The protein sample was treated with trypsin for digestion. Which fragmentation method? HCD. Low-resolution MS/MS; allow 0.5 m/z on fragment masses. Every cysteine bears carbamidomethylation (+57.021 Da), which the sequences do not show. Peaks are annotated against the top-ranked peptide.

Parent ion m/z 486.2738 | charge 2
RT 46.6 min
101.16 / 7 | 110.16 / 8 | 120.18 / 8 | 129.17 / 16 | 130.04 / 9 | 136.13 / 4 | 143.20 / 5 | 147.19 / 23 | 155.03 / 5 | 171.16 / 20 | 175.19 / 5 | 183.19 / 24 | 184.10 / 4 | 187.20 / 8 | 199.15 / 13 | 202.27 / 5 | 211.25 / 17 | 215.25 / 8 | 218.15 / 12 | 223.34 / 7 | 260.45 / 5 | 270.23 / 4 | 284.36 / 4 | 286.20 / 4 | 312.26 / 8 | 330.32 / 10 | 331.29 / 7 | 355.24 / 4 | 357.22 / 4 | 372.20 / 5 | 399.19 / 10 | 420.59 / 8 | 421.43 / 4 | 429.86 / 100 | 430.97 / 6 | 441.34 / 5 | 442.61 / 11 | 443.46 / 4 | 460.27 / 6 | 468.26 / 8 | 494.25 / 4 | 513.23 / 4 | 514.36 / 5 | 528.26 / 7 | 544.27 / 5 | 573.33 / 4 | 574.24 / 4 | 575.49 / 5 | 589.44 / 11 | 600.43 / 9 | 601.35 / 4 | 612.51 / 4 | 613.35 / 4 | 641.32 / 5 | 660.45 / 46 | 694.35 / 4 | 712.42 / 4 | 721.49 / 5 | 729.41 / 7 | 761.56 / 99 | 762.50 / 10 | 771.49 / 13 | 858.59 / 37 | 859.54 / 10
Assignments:
147.19,y1
218.15,y2
460.27,y4
589.44,y5
660.45,y6
761.56,y7
858.59,y8
429.86,y8++
211.25,b2
312.26,b3
641.32,b6
129.17,y1-H2O
183.19,a2
284.36,a3
762.50,y7 13C
859.54,y8 13C
Sequence: LPTAEELAK
Probability correct: 0.99
Formula: C43H74N10O15 | Precursor mass error: -0.5 ppm | Bond coverage: 8 of 8 | Protein match: Citrate synthase (gltA, Q9RWB2) | Location: 56-64